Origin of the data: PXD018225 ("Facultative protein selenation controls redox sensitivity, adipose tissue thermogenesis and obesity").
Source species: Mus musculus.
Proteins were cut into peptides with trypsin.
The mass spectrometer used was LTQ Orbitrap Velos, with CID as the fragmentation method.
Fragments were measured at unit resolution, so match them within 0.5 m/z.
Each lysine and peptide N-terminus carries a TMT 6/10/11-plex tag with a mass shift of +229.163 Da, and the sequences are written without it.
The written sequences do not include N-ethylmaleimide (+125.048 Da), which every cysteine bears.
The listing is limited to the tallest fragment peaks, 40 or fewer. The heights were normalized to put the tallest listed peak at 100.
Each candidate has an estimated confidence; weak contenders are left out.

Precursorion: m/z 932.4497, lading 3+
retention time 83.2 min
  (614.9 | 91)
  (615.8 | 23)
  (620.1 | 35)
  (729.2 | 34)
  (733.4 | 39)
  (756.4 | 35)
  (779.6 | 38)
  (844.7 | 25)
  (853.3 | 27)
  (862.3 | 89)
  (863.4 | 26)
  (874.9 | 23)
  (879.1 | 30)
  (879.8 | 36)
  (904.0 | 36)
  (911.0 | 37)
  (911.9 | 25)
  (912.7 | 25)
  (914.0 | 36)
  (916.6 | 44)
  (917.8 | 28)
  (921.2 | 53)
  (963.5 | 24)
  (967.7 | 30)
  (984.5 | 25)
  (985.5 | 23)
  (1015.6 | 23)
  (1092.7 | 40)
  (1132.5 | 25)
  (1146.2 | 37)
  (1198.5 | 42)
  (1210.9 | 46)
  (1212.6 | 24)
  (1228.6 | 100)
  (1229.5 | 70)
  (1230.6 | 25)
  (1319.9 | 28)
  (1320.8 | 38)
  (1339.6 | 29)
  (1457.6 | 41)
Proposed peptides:
- MTGTLETQFTCPFCNHEK: 99%
Mods: only the fixed ones
Monoisotopic mass: 2794.3170 Da
Share of listed intensity explained: 49%
Bonds covered: 11 of 17
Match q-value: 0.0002
From protein: Transcription elongation factor 1 homolog (Elof1, P60003)
Location: 16-33
Organism: Mus musculus
Interpreted peaks:
1228.6  y7
614.9  y7++
862.3  b6
1229.5  y7 M+1
1210.9  b17++
733.4  b5
779.6  y9++
1146.2  b16++
756.4  y4
620.1  b9++
967.7  y12++
1339.6  b10
853.3  y10++
863.4  b6 M+1
984.5  y5
963.5  b7